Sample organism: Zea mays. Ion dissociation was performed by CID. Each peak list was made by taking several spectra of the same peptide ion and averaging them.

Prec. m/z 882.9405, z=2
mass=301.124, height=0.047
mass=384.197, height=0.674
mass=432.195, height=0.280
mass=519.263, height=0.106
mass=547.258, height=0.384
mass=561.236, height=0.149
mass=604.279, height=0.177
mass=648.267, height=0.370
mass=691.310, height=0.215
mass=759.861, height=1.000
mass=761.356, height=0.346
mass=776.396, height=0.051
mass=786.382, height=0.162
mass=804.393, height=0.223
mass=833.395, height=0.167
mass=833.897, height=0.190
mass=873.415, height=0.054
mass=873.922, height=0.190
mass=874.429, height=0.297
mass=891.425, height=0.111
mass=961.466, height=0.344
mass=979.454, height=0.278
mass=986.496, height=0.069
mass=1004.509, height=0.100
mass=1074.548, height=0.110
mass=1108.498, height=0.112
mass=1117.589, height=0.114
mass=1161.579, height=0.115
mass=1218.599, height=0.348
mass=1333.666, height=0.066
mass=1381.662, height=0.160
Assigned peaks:
- 432.20: y3
- 561.24: y4
- 648.27: y5
- 761.36: y6
- 874.43: y7
- 961.47: y8
- 1074.55: y9
- 1161.58: y10
- 1218.60: y11
- 1381.66: y12
- 759.86: y13^2
- 833.40: y14^2
- 384.20: b3
- 547.26: b4
- 604.28: b5
- 691.31: b6
- 804.39: b7
- 891.43: b8
- 1004.51: b9
- 1117.59: b10
- 1333.67: b12
- 786.38: b7-H2O
- 873.42: b8-H2O
- 986.50: b9-H2O
- 519.26: a4
- 776.40: a7
- 873.92: parent-H2O^2
- 301.12: HY internal
- 833.90: y14^2 M+1
Assignment: VFHYGSISLISEPC[+57.0215]R (prob. 99%)
Molecular formula: C79H121N21O23S | Source protein: Fructokinase-2 (FRK2, Q6XZ78) | Location: 145-159 | Organism: Zea mays | Order not fixed by the main ion series: P13-R15